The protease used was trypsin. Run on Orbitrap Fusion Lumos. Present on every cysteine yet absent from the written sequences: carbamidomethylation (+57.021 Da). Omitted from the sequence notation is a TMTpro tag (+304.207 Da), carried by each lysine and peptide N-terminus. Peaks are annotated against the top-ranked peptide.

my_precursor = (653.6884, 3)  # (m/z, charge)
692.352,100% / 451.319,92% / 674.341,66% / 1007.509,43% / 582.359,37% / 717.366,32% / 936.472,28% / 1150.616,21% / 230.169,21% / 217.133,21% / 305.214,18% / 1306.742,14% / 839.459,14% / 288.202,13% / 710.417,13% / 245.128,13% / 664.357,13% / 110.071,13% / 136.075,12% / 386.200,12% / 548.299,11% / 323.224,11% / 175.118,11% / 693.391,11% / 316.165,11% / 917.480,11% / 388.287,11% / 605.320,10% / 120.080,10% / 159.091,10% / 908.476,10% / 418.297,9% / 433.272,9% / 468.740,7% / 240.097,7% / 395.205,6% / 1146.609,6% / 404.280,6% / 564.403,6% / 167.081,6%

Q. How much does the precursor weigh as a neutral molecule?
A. 1958.043 Da, the result of (m/z minus 1.00728) times 3.

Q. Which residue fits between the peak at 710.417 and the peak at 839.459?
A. The two peaks differ by 129.042; this matches glutamate (E), residue mass 129.043.

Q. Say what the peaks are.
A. 451.32 y1 +K, 582.36 y2 +M, 710.42 y3 +Q, 839.46 y4 +E, 433.27 b1 +Q, 548.30 b2 +D, 605.32 b3 +G, 692.35 b4 +S, 936.47 b6 +PF, 1007.51 b7 +A, 693.39 y3-NH3, 674.34 b4-H2O, 664.36 a4, 908.48 a6, 217.13 internal PF-CO, 245.13 internal PF, 316.17 internal PFA, 120.08 immonium F, 305.21 tag ion

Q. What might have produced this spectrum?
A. QDGSPFAIEQMK
Assignment confidence: secure
Other possibilities: none in contention

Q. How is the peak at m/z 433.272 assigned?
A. The peak at m/z 433.272 is the ion b1, which here means the first residue (Q), charge 1+.

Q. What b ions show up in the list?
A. b1, b2, b3, b4, b6 and b7.

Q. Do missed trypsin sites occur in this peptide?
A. Missed sites: 0.

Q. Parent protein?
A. 3-hydroxyisobutyryl-CoA hydrolase, mitochondrial (Hibch, Q8QZS1), residues 285 to 296.